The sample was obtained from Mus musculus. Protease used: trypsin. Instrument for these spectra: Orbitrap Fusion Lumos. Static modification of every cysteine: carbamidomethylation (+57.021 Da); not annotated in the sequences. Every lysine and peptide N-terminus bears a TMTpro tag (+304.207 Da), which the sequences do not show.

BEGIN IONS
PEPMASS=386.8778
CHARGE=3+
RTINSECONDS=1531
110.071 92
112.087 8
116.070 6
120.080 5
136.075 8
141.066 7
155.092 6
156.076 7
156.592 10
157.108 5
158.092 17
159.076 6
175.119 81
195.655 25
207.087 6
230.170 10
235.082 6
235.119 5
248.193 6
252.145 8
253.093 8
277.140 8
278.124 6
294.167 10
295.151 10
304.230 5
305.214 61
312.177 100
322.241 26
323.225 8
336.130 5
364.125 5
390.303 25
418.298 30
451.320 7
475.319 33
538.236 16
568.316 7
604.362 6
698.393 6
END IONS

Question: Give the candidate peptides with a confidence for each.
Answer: IGEQDHR (confidence 0.99)

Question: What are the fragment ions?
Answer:
312.177	y(2)
110.071	immonium H
175.119	y(1)
305.214	cleaved tag
475.319	b(2)
418.298	b(1)
390.303	a(1)
158.092	y(1)-NH3
538.236	y(4)-NH3
295.151	y(2)-NH3
156.592	y(2)^2
294.167	y(2)-H2O
112.087	immonium R-NH3
253.093	int(DH)
604.362	b(3)
157.108	y(1)-H2O

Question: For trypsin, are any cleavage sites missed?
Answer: None.

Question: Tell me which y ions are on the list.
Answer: y1 and y2.

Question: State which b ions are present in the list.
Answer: b1, b2 and b3.

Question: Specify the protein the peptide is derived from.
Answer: BCL2/adenovirus E1B 19 kDa protein-interacting protein 2 (Bnip2, O54940), residues 135 to 141.